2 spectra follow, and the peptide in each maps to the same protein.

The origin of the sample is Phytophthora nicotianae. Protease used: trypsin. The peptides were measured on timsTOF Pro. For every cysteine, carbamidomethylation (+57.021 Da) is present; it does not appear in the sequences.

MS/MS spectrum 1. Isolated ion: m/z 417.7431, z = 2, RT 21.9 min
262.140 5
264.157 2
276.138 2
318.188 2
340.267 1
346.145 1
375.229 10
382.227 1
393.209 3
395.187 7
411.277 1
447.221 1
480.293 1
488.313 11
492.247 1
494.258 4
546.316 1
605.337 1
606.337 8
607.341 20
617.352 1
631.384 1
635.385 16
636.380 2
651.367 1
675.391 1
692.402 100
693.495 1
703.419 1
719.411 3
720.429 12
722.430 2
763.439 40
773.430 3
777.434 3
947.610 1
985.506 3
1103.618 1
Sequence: AAGFLLDK
Confidence: 99%
Peak annotations:
  262.140 y2
  276.138 int(AGF)
  318.188 y5 2+
  375.229 y3
  382.227 y7 2+
  488.313 y4
  635.385 y5
  692.402 y6
  763.439 y7

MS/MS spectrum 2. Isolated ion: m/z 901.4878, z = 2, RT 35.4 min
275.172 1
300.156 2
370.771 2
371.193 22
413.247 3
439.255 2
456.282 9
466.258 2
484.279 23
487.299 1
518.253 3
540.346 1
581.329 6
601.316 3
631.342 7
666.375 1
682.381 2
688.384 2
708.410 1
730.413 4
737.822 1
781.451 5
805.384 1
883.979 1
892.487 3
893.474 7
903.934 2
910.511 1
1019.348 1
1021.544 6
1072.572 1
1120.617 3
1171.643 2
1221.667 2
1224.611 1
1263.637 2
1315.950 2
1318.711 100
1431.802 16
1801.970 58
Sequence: IDAALPTVQYVLDQGAK
Confidence: 99%
Peak annotations:
  275.172 y3
  300.156 b3
  371.193 b4
  456.282 a5
  466.258 b5-H2O
  484.279 b5
  518.253 y5
  581.329 b6
  631.342 y6
  682.381 b7
  730.413 y7
  781.451 b8
  892.487 parent-H2O 2+
  893.474 y8
  1021.544 y9
  1072.572 b10
  1120.617 y10
  1171.643 b11
  1221.667 y11
  1318.711 y12
  1431.802 y13
  1801.970 parent

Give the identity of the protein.
Phosphoglycerate kinase (AM587_10005329, W2GFK5).

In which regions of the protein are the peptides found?
IDAALPTVQYVLDQGAK (38-54), AAGFLLDK (182-189).

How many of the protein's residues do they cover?
The sequence coverage is 25 of 414 residues, equal to 6%.